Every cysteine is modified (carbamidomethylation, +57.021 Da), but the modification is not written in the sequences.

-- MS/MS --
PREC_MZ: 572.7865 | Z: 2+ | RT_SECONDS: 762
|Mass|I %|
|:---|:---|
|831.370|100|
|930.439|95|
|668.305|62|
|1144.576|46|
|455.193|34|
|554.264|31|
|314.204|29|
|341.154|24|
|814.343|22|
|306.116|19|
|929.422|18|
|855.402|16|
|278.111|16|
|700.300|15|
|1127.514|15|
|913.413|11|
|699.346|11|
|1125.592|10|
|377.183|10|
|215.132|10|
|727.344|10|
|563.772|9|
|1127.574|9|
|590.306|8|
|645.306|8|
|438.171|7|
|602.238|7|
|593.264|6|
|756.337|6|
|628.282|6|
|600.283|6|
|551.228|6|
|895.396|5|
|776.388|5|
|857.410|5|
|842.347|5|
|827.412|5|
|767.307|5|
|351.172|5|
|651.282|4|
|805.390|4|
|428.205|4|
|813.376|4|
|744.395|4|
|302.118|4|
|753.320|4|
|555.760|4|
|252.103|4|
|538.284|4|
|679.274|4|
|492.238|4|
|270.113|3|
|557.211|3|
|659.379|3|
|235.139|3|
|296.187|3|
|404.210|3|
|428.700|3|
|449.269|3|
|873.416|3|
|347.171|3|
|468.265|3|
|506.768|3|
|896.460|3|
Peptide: TIVYNVNHQG
Reliability: 0.99
PTMs: none | Elemental formula: C50H77N15O16 | Theoretical neutral mass: 1143.5673 Da | Precursor mass error: -7.7 ppm | Peptide ends: one end was not made by the enzyme | Order taken from the database: T1-I2, H8-G10
Peaks accounted for: 278.111: YN internal, 314.204: b3, 341.154: y3, 351.172: VNH internal, 438.171: y4-NH3, 455.193: y4, 554.264: y5, 563.772: p-H2O++, 651.282: y6-NH3, 668.305: y6, 814.343: y7-NH3, 831.370: y7, 913.413: y8-NH3, 930.439: y8

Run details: enzyme=trypsin.